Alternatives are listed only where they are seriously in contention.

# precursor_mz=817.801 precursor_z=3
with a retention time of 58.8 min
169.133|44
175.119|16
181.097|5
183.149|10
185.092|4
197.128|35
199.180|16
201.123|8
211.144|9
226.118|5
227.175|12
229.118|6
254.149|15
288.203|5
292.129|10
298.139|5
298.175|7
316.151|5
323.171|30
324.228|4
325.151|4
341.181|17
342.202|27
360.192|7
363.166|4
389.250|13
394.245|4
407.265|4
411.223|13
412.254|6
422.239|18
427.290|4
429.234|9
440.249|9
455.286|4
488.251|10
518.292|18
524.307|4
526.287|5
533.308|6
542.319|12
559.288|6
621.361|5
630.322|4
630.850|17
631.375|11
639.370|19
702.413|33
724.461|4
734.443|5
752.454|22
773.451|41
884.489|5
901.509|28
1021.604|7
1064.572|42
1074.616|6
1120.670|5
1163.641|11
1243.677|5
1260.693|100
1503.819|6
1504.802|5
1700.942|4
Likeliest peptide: ILDLSPIPVGSVPVYQAAIETIR
Match confidence: tentative
Not ruled out: ILDISPIPVGSVPVYQAAIETIR [tentative]
Leucine and isoleucine cannot be told apart here.
Labelled peaks (best match): 1260.693 y(11) | 169.133 internal PV-CO | 1064.572 y(9) | 773.451 y(7) | 197.128 internal PV | 702.413 y(6) | 901.509 y(8) | 342.202 b(3) | 752.454 b(7) | 639.370 b(6) | 518.292 y(4) | 630.850 y(11)²⁺ | 341.181 internal PVGS | 199.180 a(2) | 175.119 y(1) | 254.149 internal PVG | 389.250 y(3) | 542.319 b(5) | 227.175 b(2) | 631.375 y(5) | 1163.641 y(10) | 488.251 internal PVYQ | 292.129 internal YQ | 183.149 internal PI-CO | 440.249 internal PVGSV | 211.144 internal PI | 429.234 internal LDLS | 201.123 internal LS | 360.192 internal PVY | 298.175 internal LSP | 1074.616 b(11)-H2O | 559.288 internal PVYQA | 229.118 internal LD | 1503.819 y(14) | 298.139 internal DLS-H2O | 621.361 b(6)-H2O | 288.203 y(2) | 1243.677 y(11)-NH3 | 884.489 y(8)-NH3 | 316.151 internal DLS | 734.443 b(7)-H2O | 630.322 internal PVYQAA | 524.307 b(5)-H2O | 427.290 a(4) | 724.461 a(7) | 363.166 internal YQA | 185.092 internal SP | 455.286 b(4) | 407.265 internal PIPV

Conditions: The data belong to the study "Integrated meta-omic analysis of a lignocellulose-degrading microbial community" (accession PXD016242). Sample conditions: organism: SEM1b microbial consortium (Ruminiclostridium thermocellum, Coprothermobacter proteolyticus, Methanothermobacter thermautotrophicus and others); material: cells from culture; medium: spruce cellulose medium; time: 13 h. Digestion enzyme: trypsin. Instrument: Q Exactive (fragmentation by HCD).